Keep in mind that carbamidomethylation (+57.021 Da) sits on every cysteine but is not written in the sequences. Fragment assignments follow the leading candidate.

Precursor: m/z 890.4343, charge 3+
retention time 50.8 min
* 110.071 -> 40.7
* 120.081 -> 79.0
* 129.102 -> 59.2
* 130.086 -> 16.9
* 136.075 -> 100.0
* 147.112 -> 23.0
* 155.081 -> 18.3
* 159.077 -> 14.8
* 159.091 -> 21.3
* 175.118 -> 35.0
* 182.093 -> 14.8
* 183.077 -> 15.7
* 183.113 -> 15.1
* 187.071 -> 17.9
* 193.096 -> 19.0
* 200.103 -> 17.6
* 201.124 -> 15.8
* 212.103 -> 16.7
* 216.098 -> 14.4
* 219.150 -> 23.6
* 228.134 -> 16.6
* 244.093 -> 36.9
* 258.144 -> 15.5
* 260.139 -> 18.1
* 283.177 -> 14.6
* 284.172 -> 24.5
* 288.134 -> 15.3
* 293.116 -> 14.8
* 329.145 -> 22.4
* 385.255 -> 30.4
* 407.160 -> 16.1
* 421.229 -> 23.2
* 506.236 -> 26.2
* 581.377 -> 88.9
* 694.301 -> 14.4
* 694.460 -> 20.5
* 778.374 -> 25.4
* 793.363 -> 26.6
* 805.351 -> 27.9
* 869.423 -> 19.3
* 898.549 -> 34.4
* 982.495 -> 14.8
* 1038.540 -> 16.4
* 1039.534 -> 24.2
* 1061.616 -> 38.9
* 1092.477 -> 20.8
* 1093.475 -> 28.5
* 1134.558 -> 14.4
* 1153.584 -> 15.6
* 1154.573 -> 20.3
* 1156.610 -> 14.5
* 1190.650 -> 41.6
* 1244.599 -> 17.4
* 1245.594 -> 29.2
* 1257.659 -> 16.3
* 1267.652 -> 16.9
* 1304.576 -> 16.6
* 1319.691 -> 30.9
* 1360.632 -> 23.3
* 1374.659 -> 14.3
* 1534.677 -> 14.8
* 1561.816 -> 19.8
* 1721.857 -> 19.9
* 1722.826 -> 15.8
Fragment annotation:
  175.118 y1
  385.255 y3
  581.377 y5
  694.460 y6
  898.549 y8
  1061.616 y9
  1190.650 y10
  1319.691 y11
  1561.816 y13
  1721.857 y14
  183.077 b2
  1093.475 b18++
  155.081 a2
  120.081 imm(F)
  136.075 imm(Y)
Peptide candidates:
1) (-17.03)-QAEVQM(+15.99)YVCNKEEYGFLPVPLR - confident
Formula: C120H181N29O36S2 | Monoisotopic mass: 2668.2665 Da | Explained intensity: 38% | Backbone bonds with an ion: 12 of 21 | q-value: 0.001

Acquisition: Taxon: Homo sapiens. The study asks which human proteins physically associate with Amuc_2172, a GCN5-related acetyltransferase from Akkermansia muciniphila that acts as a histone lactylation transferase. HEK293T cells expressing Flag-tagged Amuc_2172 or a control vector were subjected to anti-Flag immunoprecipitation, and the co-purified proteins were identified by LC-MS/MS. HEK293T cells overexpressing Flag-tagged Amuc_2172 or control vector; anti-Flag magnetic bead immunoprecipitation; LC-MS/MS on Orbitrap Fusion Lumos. Conditions of this sample: strain: HEK293T; material: cells; genotype: overexpression of Flag-tagged Amuc_2172; treatment: bait: Flag-Amuc_2172; extract: anti-Flag immunoprecipitation. Protein cleavage by trypsin. Mass spectrometer: Orbitrap Fusion Lumos. Fragmentation method: HCD.